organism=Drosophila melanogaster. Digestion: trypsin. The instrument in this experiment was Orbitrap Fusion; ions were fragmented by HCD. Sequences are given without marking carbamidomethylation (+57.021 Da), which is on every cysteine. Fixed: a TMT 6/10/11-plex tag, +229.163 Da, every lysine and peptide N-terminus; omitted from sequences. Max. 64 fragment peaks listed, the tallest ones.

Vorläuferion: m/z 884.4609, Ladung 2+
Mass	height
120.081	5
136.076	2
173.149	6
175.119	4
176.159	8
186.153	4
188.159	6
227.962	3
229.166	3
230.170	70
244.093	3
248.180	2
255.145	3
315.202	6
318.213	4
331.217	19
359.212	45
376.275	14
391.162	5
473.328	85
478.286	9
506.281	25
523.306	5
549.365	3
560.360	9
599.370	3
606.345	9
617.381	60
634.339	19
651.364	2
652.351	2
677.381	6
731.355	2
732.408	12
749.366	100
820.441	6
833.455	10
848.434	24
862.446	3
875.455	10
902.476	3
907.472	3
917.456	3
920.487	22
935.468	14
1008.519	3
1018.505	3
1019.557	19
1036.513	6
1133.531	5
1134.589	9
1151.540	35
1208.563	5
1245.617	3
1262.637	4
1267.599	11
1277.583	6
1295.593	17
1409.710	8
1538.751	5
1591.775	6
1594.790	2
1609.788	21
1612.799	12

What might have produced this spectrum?
EFQDVSTDGSPK (confidence 99%)

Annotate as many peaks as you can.
120.081 [F immonium], 230.170 [whole tag], 244.093 [internal QD], 331.217 [a1], 359.212 [b1], 376.275 [y1], 391.162 [internal FQD], 473.328 [y2], 478.286 [a2], 506.281 [b2], 560.360 [y3], 599.370 [y4-H2O], 606.345 [a3], 617.381 [y4], 634.339 [b3], 731.355 [b4-H2O], 732.408 [y5], 749.366 [b4], 820.441 [a5], 833.455 [y6], 848.434 [b5], 875.455 [prec-H2O^2], 902.476 [y7-H2O], 907.472 [a6], 917.456 [b6-H2O], 920.487 [y7], 935.468 [b6], 1008.519 [a7], 1018.505 [b7-H2O], 1019.557 [y8], 1036.513 [b7], 1133.531 [b8-H2O], 1134.589 [y9], 1151.540 [b8], 1208.563 [b9], 1245.617 [y10-NH3], 1262.637 [y10], 1267.599 [a10], 1277.583 [b10-H2O], 1295.593 [b10], 1409.710 [y11]

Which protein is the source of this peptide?
MIP03122p (hts-RF, B8A408), residues 208 to 219 (not unique: other genes encoding it, 1).

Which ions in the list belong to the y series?
y1, y2, y3, y4, y5, y6, y7, y8, y9, y10 and y11.

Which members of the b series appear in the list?
b1, b2, b3, b4, b5, b6, b7, b8, b9 and b10.

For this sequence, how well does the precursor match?
The calculated value is m/z 884.4619, and the resulting error is -1.1 ppm.